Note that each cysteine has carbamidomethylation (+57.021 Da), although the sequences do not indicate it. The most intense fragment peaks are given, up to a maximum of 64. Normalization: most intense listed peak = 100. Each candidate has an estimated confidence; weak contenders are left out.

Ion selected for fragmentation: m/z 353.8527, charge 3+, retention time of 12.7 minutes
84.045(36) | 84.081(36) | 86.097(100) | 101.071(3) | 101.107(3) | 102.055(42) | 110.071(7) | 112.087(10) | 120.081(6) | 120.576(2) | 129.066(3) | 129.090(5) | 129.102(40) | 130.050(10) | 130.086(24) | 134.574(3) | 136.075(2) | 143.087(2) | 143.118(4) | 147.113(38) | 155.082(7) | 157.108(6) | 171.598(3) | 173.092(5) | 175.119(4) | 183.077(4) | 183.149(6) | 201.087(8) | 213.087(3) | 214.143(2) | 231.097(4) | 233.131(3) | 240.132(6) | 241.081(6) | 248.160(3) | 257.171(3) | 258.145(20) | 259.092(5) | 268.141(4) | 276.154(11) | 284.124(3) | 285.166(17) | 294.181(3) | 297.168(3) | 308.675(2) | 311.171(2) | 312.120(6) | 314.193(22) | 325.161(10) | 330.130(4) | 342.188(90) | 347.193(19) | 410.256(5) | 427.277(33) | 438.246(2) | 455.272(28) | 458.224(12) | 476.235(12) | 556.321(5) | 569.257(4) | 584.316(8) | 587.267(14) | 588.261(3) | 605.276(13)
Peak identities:
imm E-H2O	84.045
imm K-NH3	84.081
imm L/I	86.097
imm Q	101.071
imm K	101.107
imm E	102.055
imm R-NH3	112.087
y1-H2O	129.102
y1-NH3	130.086
b2-NH3++	134.574
b2++	143.087
y1	147.113
b3++	171.598
internal EA-CO	173.092
internal EA-H2O	183.077
internal EA	201.087
internal EE-CO	231.097
internal EE-H2O	241.081
a2	257.171
y2-H2O	258.145
internal EE	259.092
b2-NH3	268.141
y2	276.154
b2	285.166
internal EEA-H2O	312.120
a3	314.193
b3-NH3	325.161
internal EEA	330.130
b3	342.188
y3	347.193
a4	427.277
b4-NH3	438.246
b4	455.272
y4-H2O	458.224
y4	476.235
a5	556.321
b5	584.316
y5-H2O	587.267
y5	605.276
Plausible peptides:
1. RQGLEEAEK, 0.99
Error: +0.6 ppm
Intensity explained: 87%
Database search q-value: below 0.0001
Protein match: F-actin cross-linking protein (MEDL_7186, A0A8S3Q5J1)
Protein positions: 491-499

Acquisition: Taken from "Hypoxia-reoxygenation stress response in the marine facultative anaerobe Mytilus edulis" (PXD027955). The sample under study is from Mytilus edulis. Protein cleavage by trypsin. Source instrument: Q Exactive.